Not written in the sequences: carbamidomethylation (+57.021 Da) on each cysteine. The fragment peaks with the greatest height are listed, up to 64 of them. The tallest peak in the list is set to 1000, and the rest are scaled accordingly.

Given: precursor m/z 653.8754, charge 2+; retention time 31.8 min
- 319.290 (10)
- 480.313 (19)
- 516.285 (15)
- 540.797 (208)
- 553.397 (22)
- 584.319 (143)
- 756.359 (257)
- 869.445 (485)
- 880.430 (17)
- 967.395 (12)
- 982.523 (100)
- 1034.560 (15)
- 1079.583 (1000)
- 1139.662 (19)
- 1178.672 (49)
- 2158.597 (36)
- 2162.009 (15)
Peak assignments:
584.319 → y4
756.359 → y6 +GD
869.445 → y7 +L
982.523 → y8 +I
1079.583 → y9 +P
1178.672 → y10 +V
Best candidate: KVPILGDYFVR
How sure: 99%
Formula: C63H99N15O15 | Calculated monoisotopic mass: 1305.7445 Da | Precursor error: -6.3 ppm | Intensity explained: 84% | Bond coverage: 6 of 10 | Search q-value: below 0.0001 | Source protein: Uncharacterized protein (PDIGIT_LOCUS4194, A0A9W4UAH7) | Stretches of unproven order: G6-D7, Y8-R11

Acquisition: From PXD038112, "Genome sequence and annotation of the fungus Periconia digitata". Source species: Periconia digitata. Sample details: strain: Y3 (CNCM I-4278); material: mycelium. Protein digestion was performed with trypsin. The mass spectrometer used for acquisition was timsTOF Pro.